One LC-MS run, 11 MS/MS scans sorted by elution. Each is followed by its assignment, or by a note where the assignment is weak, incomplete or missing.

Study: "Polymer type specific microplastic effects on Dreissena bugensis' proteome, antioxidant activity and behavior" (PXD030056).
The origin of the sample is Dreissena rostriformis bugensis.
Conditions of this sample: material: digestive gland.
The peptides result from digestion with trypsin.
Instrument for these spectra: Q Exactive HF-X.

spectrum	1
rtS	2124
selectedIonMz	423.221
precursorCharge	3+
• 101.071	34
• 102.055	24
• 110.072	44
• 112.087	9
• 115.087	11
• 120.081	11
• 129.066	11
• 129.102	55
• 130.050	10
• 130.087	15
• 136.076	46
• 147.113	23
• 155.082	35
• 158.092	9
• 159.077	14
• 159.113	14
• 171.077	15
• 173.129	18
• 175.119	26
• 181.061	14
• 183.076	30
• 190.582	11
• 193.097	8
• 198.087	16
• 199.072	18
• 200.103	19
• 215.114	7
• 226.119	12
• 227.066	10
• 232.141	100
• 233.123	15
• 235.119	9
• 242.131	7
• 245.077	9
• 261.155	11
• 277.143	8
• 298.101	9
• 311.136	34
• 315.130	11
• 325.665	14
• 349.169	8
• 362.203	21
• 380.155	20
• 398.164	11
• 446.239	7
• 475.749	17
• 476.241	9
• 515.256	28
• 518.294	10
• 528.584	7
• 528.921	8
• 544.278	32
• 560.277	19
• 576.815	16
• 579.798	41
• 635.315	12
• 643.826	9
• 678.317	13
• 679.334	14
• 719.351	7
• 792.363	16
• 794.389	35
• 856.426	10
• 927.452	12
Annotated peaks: 147.113 -> y1, 261.155 -> y2, 362.203 -> y3, 515.256 -> b5, 678.317 -> b6, 792.363 -> b7, 129.102 -> y1-H2O, 130.087 -> y1-NH3, 159.113 -> a2, 112.087 -> R-NH3 immonium, 136.076 -> Y immonium
Suggested sequence: SVRGDYNITNK picked at isotope +1
Certainty: probable

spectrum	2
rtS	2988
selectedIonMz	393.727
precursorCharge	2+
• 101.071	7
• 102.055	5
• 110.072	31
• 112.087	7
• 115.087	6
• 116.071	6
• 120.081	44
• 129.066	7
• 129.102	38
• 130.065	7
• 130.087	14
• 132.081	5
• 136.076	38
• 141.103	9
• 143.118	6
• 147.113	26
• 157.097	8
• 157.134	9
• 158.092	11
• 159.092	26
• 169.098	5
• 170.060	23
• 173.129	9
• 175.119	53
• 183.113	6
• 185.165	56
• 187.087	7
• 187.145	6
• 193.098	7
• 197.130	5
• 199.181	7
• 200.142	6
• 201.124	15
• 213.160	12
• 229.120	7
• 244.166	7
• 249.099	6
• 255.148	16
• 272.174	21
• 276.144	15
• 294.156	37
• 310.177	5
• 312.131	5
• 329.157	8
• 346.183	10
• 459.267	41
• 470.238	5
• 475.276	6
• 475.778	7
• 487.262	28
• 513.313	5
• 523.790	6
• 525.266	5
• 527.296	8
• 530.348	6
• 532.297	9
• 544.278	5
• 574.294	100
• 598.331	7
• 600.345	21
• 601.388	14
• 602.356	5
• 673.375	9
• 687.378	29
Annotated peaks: 175.119 -> y1, 346.183 -> y3, 459.267 -> y4, 574.294 -> y5, 687.378 -> y6, 213.160 -> b2, 158.092 -> y1-NH3, 329.157 -> y3-NH3, 310.177 -> b3-H2O, 185.165 -> a2, 112.087 -> R-NH3 immonium
Suggested sequence: VLDINGR
Certainty: confident

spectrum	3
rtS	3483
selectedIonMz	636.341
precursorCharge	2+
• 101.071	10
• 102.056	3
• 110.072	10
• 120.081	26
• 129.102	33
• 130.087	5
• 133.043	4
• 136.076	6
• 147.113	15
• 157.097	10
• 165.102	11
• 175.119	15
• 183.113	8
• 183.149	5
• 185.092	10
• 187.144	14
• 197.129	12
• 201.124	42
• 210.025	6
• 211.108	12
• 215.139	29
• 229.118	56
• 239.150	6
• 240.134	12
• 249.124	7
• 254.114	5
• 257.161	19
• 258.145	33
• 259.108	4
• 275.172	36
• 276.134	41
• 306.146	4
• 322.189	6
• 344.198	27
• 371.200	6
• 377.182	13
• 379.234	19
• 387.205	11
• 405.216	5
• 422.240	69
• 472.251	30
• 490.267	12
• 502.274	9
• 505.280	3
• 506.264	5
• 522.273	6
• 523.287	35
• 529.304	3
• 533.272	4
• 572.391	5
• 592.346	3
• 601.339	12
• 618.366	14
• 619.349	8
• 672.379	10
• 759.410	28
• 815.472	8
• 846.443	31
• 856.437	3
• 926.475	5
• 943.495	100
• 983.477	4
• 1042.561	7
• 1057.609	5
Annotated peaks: 175.119 -> y1, 502.274 -> y4, 601.339 -> y5, 672.379 -> y6, 759.410 -> y7, 846.443 -> y8, 943.495 -> y9, 472.251 -> y9^2+, 1042.561 -> y10, 229.118 -> b2, 257.161 -> y2-NH3, 371.200 -> y3-NH3, 926.475 -> y9-NH3, 211.108 -> b2-H2O, 102.056 -> a1, 201.124 -> a2, 240.134 -> internal SAV-H2O, 258.145 -> internal SAV
Suggested sequence: EVVPSSAVNNVR picked at isotope +1
Certainty: confident

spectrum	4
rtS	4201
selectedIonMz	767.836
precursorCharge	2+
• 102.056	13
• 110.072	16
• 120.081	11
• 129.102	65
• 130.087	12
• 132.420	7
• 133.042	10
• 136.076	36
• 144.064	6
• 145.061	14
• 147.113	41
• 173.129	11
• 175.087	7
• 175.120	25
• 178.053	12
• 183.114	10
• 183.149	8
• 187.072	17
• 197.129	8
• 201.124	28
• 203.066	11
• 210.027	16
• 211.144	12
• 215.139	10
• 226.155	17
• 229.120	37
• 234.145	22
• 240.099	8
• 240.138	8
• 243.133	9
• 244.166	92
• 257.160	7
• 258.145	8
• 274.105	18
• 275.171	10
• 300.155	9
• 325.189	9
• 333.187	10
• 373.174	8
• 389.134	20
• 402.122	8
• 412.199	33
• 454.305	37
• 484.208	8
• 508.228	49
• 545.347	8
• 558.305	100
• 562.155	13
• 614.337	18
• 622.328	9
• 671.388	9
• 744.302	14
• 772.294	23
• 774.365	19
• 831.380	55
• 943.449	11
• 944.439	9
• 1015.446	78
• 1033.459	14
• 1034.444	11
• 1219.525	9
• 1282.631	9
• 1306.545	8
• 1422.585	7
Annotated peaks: 147.113 -> y1, 244.166 -> y2, 454.305 -> y4, 614.337 -> y5, 774.365 -> y6, 831.380 -> y7, 1033.459 -> y8, 1219.525 -> y10, 1306.545 -> y11, 229.120 -> b2, 373.174 -> b4, 129.102 -> y1-H2O, 130.087 -> y1-NH3, 226.155 -> y2-H2O, 484.208 -> b5-H2O, 201.124 -> a2, 274.105 -> internal SGE, 102.056 -> E immonium, 133.042 -> C(cam) immonium
Suggested sequence: LDSGEW(ox)GC(cam)C(cam)PLPK
Certainty: probable

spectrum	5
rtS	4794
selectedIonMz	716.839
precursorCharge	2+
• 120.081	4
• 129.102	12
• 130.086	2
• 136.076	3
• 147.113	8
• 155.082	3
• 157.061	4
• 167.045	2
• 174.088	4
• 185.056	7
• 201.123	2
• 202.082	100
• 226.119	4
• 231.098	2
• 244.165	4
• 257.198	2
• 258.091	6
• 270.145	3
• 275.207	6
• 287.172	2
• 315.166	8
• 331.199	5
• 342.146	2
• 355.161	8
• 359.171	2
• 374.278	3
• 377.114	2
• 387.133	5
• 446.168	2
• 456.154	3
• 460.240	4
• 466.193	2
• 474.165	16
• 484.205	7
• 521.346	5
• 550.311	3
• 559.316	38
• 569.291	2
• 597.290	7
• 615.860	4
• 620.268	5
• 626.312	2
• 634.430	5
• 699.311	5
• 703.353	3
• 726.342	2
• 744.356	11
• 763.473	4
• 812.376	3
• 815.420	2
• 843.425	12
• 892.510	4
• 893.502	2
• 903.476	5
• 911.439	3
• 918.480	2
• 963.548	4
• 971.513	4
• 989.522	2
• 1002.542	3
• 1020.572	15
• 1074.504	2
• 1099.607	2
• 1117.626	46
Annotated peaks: 147.113 -> y1, 812.376 -> y8, 911.439 -> y9, 1074.504 -> y10, 359.171 -> b3, 129.102 -> y1-H2O, 130.086 -> y1-NH3, 342.146 -> b3-NH3, 120.081 -> F immonium, 136.076 -> Y immonium
Suggested sequence: NPFYVTGESYAGK
Certainty: possible

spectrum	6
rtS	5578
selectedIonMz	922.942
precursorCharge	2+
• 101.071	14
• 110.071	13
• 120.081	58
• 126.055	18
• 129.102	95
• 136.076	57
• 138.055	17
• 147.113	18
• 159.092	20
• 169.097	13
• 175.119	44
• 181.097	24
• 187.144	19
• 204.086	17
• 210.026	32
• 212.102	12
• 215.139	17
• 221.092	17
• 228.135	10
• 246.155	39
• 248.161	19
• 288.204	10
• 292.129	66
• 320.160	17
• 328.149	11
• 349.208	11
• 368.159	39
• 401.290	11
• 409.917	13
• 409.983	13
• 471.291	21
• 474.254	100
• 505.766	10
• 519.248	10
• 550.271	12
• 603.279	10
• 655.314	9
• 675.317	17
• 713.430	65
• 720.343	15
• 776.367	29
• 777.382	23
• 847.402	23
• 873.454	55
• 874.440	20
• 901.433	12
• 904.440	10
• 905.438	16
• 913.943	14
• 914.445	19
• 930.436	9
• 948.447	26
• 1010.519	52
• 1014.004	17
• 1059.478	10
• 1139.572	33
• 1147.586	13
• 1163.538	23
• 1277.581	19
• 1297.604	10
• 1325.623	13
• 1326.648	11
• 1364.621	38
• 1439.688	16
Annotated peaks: 175.119 -> y1, 288.204 -> y2, 401.290 -> y3, 713.430 -> y6, 873.454 -> y7, 1010.519 -> y8, 505.766 -> y8^2+, 1139.572 -> y9, 1325.623 -> y10, 1439.688 -> y11, 720.343 -> y11^2+, 292.129 -> b2, 519.248 -> b4, 913.943 -> prec-NH3^2+, 101.071 -> Q immonium, 110.071 -> H immonium, 136.076 -> Y immonium, 159.092 -> W immonium, 914.445 -> prec-NH3^2+ M+1
Suggested sequence: YQLNWEHC(cam)PSQLLR picked at isotope +1
Certainty: likely
Also possible: YQLN(deam)WEHC(cam)PSQLLR - unlikely

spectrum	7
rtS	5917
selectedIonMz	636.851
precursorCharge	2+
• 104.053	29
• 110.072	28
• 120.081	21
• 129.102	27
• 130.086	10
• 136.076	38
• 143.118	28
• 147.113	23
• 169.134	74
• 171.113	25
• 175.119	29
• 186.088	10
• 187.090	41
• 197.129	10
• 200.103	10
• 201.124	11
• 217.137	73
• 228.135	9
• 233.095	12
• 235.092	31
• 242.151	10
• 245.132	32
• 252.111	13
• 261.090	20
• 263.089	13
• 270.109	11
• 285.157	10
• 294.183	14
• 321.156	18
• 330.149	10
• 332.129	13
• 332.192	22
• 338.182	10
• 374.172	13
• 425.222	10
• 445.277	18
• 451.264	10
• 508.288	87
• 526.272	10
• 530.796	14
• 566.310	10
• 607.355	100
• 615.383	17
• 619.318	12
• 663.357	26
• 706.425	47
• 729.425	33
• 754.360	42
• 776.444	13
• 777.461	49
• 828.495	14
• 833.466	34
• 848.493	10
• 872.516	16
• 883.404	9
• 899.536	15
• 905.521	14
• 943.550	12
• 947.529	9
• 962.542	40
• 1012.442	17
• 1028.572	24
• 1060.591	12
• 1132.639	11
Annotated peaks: none
Suggested sequence: unidentified

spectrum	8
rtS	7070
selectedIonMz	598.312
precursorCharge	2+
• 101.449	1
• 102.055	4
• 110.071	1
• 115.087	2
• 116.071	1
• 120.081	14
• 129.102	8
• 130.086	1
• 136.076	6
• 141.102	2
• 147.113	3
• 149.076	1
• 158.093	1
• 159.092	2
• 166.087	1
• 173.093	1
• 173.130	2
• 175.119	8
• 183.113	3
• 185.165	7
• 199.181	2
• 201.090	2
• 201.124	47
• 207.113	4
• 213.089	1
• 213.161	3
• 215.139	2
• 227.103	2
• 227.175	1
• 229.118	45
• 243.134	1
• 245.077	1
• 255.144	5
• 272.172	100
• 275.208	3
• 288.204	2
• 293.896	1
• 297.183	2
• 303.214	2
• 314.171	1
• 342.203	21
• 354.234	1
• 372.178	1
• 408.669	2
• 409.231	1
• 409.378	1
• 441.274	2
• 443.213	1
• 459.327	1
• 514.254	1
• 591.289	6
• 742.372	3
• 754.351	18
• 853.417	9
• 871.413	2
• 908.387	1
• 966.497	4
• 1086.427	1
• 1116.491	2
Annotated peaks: 175.119 -> y1, 272.172 -> y2, 591.289 -> y5, 754.351 -> y6, 853.417 -> y7, 966.497 -> y8, 229.118 -> b2, 342.203 -> b3, 441.274 -> b4, 158.093 -> y1-NH3, 255.144 -> y2-NH3, 201.124 -> a2, 185.165 -> internal LV-CO, 199.181 -> internal IL-CO, 213.089 -> internal DP, 213.161 -> internal LV, 227.175 -> internal IL, 120.081 -> F immonium, 136.076 -> Y immonium
Suggested sequence: DILVYGFDPR picked at isotope +1
Certainty: confident

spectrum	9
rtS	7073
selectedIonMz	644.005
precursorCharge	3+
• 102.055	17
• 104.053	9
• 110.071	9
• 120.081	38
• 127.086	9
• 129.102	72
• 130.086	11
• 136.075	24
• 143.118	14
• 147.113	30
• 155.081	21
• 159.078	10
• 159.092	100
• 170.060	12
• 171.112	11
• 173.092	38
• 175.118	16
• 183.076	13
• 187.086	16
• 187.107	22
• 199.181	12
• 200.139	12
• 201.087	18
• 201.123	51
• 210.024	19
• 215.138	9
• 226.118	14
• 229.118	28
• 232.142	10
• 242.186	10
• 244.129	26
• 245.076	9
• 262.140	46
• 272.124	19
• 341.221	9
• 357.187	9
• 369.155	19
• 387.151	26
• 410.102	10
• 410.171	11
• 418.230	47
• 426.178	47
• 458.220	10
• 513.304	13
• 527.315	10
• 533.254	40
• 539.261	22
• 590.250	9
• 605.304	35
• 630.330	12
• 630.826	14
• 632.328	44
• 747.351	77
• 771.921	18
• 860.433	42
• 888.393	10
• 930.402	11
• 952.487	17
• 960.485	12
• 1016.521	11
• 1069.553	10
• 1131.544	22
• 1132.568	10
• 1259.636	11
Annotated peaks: 147.113 -> y1, 262.140 -> y2, 418.230 -> y4, 533.254 -> y5, 632.328 -> y6, 747.351 -> y7, 860.433 -> y8, 1016.521 -> y10, 1131.544 -> y11, 1259.636 -> y12, 630.330 -> y12^2+, 771.921 -> y15^2+, 201.087 -> b2, 1069.553 -> b10, 129.102 -> y1-H2O, 130.086 -> y1-NH3, 244.129 -> y2-H2O, 183.076 -> b2-H2O, 369.155 -> b3-H2O, 426.178 -> b4-H2O, 539.261 -> b5-H2O, 952.487 -> b9-H2O, 102.055 -> a1, 173.092 -> a2, 143.118 -> internal GL-CO, 171.112 -> internal GL, 201.123 -> internal ID-CO, 229.118 -> internal ID, 242.186 -> internal IK, 272.124 -> internal DGV, 387.151 -> internal DVDG, 159.092 -> W immonium, 630.826 -> y12^2+ M+1
Suggested sequence: EAWGLIKDGVIDVDGVDK picked at isotope +1
Certainty: confident

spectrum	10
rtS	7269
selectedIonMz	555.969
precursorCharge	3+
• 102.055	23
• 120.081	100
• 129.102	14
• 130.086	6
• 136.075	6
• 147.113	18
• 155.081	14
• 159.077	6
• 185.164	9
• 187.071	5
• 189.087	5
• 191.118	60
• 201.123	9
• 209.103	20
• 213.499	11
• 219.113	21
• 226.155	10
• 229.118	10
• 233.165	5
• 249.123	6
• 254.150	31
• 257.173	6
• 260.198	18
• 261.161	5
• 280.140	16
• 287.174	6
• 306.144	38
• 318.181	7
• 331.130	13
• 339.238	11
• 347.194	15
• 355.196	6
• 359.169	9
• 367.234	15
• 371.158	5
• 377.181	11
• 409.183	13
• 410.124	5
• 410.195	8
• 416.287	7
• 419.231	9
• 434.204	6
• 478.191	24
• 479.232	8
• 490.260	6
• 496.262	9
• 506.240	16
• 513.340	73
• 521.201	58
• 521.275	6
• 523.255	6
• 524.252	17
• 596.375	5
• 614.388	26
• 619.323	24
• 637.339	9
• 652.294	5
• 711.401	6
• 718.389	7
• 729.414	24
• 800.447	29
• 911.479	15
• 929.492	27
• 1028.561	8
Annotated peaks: 147.113 -> y1, 260.198 -> y2, 416.287 -> y4, 513.340 -> y5, 257.173 -> y5^2+, 614.388 -> y6, 729.414 -> y7, 800.447 -> y8, 929.492 -> y9, 1028.561 -> y10, 219.113 -> b2, 377.181 -> b4, 524.252 -> b5, 637.339 -> b6, 129.102 -> y1-H2O, 130.086 -> y1-NH3, 596.375 -> y6-H2O, 711.401 -> y7-H2O, 911.479 -> y9-H2O, 359.169 -> b4-H2O, 506.240 -> b5-H2O, 619.323 -> b6-H2O, 718.389 -> b7-H2O, 191.118 -> a2, 155.081 -> internal PG, 159.077 -> internal TG, 187.071 -> internal AD, 201.123 -> internal VE-CO, 229.118 -> internal VE, 233.165 -> internal FI-CO, 249.123 -> internal FT, 254.150 -> internal PGV, 261.161 -> internal FI, 306.144 -> internal FTG, 318.181 -> internal GFI, 355.196 -> internal TPGV, 367.234 -> internal PGVI, 371.158 -> internal DTPG, 419.231 -> internal TGFI, 102.055 -> E immonium, 120.081 -> F immonium
Suggested sequence: AFTGFIVEADTPGVIK picked at isotope +1
Certainty: confident

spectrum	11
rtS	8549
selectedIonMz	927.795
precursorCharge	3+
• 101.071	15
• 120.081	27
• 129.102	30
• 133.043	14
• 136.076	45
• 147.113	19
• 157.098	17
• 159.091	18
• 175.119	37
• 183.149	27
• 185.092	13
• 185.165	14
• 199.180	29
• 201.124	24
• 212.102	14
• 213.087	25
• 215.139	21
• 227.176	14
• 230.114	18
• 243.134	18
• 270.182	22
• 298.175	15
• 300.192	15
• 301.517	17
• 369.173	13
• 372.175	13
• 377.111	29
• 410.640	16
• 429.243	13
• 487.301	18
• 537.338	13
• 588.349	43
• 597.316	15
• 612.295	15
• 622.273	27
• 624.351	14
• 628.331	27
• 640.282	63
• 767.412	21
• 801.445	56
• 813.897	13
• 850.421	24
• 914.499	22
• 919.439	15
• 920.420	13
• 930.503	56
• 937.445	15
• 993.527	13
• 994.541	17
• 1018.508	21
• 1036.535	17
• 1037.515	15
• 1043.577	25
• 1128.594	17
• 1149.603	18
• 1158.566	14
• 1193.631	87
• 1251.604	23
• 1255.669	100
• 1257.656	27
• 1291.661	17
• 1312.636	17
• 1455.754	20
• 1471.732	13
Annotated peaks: 175.119 -> y1, 487.301 -> y4, 588.349 -> y5, 801.445 -> y7, 930.503 -> y8, 1043.577 -> y9, 1255.669 -> y11, 628.331 -> y11^2+, 1471.732 -> y13, 300.192 -> internal SVI, 377.111 -> internal C(cam)DT, 101.071 -> Q immonium, 133.043 -> C(cam) immonium, 159.091 -> W immonium
Suggested sequence: TGHIGWPVSVIC(cam)DTPDIENVTQALR picked at isotope +3
Certainty: probable